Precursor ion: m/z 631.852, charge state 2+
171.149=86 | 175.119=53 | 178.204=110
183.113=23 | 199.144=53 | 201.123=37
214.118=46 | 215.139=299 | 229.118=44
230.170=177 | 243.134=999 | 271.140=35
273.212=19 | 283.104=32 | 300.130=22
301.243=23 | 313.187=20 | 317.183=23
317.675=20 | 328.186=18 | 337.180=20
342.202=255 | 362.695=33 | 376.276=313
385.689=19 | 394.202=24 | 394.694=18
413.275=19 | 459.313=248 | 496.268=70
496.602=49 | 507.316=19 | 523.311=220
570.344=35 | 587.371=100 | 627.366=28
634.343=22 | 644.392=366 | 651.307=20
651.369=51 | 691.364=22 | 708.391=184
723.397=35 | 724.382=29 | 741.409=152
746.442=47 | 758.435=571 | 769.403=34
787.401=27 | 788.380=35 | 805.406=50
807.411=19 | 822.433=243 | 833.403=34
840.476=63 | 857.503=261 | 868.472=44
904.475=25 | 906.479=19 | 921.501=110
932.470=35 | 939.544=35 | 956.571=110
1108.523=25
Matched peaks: y1 +K(+229.16) 376.276, y2 +M(+15.99) 523.311, y3 +Q 651.369, y4 +G 708.391, y5 +N 822.433, y6 +V 921.501, b2 +IE 243.134, b3 +V 342.202, y2-CH4SO 459.313, y3-CH4SO 587.371, y3-NH3 634.343, y4-CH4SO 644.392, y4-NH3 691.364, y5-CH4SO 758.435, y5-NH3 805.406, y6-CH4SO 857.503, y6-NH3 904.475, y7-CH4SO 956.571, a2 215.139, VV-CO internal 171.149, VV internal 199.144, EV-CO internal 201.123, VN internal 214.118, EV internal 229.118, VNG internal 271.140, NGQ internal 300.130, VVN internal 313.187, EVV internal 328.186, whole tag 230.170
Best match: IEVVNGQM(+15.99)K(+229.16), probability 99%
Modified residues: oxidation on M8 and a TMT 6/10/11-plex tag on K9
Matched intensity: 79%
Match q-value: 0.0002
Protein: C-type lectin domain family 4 member F (Clec4f, P70194)
Protein's organism: Mus musculus
Residues whose order the peaks leave open: I1-E2

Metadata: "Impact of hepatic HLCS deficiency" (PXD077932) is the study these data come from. Sample source (organism): Mus musculus. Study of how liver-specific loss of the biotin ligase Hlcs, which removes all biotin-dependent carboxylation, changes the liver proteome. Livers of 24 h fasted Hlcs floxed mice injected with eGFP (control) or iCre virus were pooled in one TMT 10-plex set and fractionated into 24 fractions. The sample: run type: fraction series; material: liver; genotype: Hlcs floxed; time: 24 h fasted; tmt mix: eGFP-injected control and iCre-injected Hlcs liver knockout; fraction: 24. The peptides result from digestion with trypsin. Spectra were recorded on Orbitrap Fusion Lumos using HCD fragmentation.